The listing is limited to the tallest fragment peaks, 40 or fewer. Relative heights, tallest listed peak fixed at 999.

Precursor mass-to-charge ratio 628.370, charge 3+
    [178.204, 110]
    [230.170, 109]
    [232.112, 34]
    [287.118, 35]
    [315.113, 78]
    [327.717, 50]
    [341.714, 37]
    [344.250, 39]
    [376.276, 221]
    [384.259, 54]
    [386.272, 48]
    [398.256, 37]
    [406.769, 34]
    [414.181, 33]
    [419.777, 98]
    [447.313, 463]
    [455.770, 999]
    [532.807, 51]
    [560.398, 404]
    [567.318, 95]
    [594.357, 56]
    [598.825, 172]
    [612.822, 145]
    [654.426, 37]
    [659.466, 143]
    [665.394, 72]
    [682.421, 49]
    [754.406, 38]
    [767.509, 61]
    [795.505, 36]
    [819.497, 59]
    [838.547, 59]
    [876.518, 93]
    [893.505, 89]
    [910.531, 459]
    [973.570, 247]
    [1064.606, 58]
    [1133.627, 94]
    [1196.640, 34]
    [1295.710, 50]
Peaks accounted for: {"tag ion": 230.170, "internal PGC[+57.0215]": 315.113, "b5++": 341.714, "y1": 376.276, "b1": 386.272, "b6++": 398.256, "internal PGC[+57.0215]V": 414.181, "y2": 447.313, "b7++": 455.770, "b9++": 532.807, "y3": 560.398, "b4-NH3": 594.357, "b10++": 612.822, "a5": 654.426, "y4": 659.466, "b5-NH3": 665.394, "b5": 682.421, "a6": 767.509, "b6": 795.505, "y5": 819.497, "y6": 876.518, "b7-NH3": 893.505, "b7": 910.531, "y7": 973.570, "b9": 1064.606}
Putative IDs:
1. [+229.1629]-RPGAALDPGC[+57.0215]VIAK[+229.1629] (99%)
Theoretical neutral mass: 1882.0864 Da; Share of listed intensity explained: 80%; Backbone bonds with an ion: 10 of 13; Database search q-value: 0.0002; From protein: Acetyl-CoA carboxylase 1 (Acaca, Q5SWU9); Position in protein: 803-816; Taxon: Mus musculus; Order not fixed by the main ion series: P2-A5

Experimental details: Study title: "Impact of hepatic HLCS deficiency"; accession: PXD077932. The analysed material came from Mus musculus. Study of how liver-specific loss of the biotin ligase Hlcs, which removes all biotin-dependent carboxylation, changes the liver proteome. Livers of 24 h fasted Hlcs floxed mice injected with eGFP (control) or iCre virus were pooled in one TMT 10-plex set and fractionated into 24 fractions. Recorded for this sample: run type: fraction series; material: liver; genotype: Hlcs floxed; time: 24 h fasted; tmt mix: eGFP-injected control and iCre-injected Hlcs liver knockout; fraction: 6. enzyme=trypsin. The fragmentation method was HCD, and the measurements were made on Orbitrap Fusion Lumos.